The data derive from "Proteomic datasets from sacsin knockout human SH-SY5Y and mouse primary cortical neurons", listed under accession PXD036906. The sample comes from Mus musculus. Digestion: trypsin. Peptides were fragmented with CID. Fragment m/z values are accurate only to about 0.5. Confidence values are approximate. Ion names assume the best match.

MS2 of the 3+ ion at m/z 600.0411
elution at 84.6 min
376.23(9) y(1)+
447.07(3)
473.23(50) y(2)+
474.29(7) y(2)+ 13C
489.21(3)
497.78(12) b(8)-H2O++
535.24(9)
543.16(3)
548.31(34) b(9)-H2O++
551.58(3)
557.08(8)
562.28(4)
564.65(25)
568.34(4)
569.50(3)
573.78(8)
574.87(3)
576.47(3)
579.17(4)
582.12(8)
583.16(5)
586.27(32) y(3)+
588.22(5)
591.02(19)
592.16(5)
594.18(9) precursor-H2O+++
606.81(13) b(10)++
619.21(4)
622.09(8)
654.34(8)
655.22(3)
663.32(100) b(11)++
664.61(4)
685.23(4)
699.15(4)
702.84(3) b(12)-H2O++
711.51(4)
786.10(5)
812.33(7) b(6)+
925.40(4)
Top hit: (+229.16)-LSDPGISITVLPK(+229.16)
Probability: 0.99
Alternative assignments: none
Mods: a TMT 6/10/11-plex tag on the N-terminus and a TMT 6/10/11-plex tag on K13
Elemental formula: C77[13C]8H146N16[15N]2O23
Error: -0.1 ppm
Bond coverage: 4 of 12
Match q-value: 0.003
Protein match: Tyrosine-protein kinase JAK2 (Jak2, Q62120)
Organism: Mus musculus
Observed mass: 1797.101 Da